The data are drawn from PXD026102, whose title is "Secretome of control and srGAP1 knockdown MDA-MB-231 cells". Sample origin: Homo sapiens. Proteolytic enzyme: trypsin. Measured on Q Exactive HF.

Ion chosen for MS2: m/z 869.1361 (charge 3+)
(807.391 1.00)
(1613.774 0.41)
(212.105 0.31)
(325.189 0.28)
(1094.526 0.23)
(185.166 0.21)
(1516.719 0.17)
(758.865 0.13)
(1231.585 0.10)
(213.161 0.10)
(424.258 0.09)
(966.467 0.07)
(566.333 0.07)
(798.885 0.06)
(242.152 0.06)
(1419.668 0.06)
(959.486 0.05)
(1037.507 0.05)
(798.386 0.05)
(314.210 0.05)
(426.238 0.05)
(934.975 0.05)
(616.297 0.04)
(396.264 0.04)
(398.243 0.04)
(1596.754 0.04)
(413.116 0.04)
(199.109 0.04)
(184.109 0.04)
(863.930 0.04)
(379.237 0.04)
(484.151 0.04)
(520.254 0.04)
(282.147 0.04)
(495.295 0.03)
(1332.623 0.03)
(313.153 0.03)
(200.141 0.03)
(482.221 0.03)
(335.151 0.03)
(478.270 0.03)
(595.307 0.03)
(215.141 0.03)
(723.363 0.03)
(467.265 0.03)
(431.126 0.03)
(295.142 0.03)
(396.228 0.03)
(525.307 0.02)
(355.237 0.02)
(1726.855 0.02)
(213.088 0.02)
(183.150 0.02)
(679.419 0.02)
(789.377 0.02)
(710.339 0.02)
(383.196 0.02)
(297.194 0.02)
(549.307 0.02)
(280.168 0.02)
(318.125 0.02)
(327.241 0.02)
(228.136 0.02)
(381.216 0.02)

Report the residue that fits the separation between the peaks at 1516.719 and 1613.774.
With a residue mass of 97.053, proline (P) matches the gap of 97.055.

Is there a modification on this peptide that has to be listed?
Yes, carbamidomethylation on C23.

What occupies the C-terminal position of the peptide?
Arginine (R).

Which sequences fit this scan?
#1 VLTPNLVAALPPSTHGAGWQLFC[Carbamidomethyl]R (0.99)

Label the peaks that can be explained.
184.109 -> int(PN-CO), 185.166 -> a2, 199.109 -> int(TP), 200.141 -> int(NL-CO), 212.105 -> int(PN), 213.161 -> b2, 215.141 -> int(LT), 228.136 -> int(NL), 242.152 -> int(QL), 282.147 -> int(PPS), 295.142 -> int(TPN-H2O), 313.153 -> int(TPN), 314.210 -> b3, 318.125 -> y2-NH3, 325.189 -> int(PNL), 335.151 -> y2, 355.237 -> int(LVAA), 379.237 -> int(ALPP), 383.196 -> int(PPST), 398.243 -> int(NLVA), 424.258 -> int(PNLV), 426.238 -> int(LTPN), 482.221 -> y3, 495.295 -> int(PNLVA), 520.254 -> int(PPSTH), 525.307 -> b5, 566.333 -> int(PNLVAA), 595.307 -> y4, 616.297 -> y10^2+, 710.339 -> y12^2+, 723.363 -> y5, 758.865 -> y13^2+, 798.386 -> y14-H2O^2+, 798.885 -> y14-NH3^2+, 807.391 -> y14^2+, 863.930 -> y15^2+, 934.975 -> y17^2+, 966.467 -> y7, 1037.507 -> y8, 1094.526 -> y9, 1231.585 -> y10, 1332.623 -> y11, 1419.668 -> y12, 1516.719 -> y13, 1596.754 -> y14-NH3, 1613.774 -> y14, 1726.855 -> y15

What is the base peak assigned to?
m/z 807.391 is due to y14^2+, that is, the last 14 residues (PPSTHGAGWQLFCR), charge 2+.

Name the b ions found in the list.
b2, b3 and b5.

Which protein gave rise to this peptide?
Proprotein convertase subtilisin/kexin type 9 (PCSK9, Q8NBP7), residues 435 to 458.